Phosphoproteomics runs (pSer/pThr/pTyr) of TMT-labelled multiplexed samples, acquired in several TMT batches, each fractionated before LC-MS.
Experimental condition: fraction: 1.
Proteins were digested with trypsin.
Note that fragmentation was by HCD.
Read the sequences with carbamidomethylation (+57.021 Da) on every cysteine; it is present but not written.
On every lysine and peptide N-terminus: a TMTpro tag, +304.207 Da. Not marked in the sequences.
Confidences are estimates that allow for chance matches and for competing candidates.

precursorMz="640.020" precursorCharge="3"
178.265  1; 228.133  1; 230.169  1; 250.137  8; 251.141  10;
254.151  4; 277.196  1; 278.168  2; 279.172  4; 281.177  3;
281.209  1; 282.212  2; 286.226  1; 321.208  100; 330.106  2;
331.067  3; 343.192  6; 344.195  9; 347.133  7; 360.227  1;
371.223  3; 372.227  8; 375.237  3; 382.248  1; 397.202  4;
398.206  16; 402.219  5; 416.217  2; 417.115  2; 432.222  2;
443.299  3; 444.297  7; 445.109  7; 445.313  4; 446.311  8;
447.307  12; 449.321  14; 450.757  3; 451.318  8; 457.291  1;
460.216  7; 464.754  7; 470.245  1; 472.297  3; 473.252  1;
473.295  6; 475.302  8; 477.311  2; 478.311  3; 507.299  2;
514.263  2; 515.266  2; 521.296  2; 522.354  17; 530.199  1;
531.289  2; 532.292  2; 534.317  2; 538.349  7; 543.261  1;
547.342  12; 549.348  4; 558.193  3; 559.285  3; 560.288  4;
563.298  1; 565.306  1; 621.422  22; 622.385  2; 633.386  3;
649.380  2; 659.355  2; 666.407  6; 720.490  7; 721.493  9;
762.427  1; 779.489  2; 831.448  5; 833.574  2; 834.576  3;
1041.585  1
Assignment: TQVES[+79.9663]PLLQSK [90%]
Molecular formula: C69[13C]14H143N16[15N]4O28P; Calculated mass: 1917.0469 Da; Backbone bonds with an ion: 7 of 10; Neutral mass: 1917.038 Da; Peptide ends: one end was not made by the enzyme
Peak labels: y1 451.318, y2 538.349, y3 666.407, b5-H3PO4 831.448, b3 633.386, b2 534.317, y3-NH3 649.380, y4 779.489, b7-H3PO4 1041.585, b4 762.427